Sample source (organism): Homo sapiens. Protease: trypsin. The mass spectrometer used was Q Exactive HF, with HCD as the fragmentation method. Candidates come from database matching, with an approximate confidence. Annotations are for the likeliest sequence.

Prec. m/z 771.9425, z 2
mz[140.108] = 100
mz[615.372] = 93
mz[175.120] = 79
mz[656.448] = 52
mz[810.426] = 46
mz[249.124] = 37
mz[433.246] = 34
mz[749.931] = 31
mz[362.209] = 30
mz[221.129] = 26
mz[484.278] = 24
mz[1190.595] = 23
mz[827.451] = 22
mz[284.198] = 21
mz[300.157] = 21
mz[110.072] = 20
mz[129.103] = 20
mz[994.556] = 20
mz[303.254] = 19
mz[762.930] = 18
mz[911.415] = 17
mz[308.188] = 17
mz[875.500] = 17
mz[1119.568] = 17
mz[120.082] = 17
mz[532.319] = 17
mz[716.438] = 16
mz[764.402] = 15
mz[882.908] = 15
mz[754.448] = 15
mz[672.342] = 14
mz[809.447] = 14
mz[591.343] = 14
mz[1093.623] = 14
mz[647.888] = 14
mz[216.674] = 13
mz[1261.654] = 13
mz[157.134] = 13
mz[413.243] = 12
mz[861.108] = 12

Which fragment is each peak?
175.12: y(1) +R, 615.37: y(5), 827.45: y(7) +PD, 591.34: y(10)++ +AVK(prop), 647.89: y(11)++ +L, 249.12: b(2) +TF, 362.21: b(3) +L, 433.25: b(4) +A, 532.32: b(5) +V, 716.44: b(6) +K(prop), 809.45: y(7)-H2O, 810.43: y(7)-NH3, 994.56: y(8)-NH3, 1093.62: y(9)-NH3, 221.13: a(2), 284.20: int(VK(prop)), 120.08: imm. F

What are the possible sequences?
1. TFLAVK(prop)PDGVQRR (0.90)

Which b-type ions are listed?
b2, b3, b4, b5 and b6.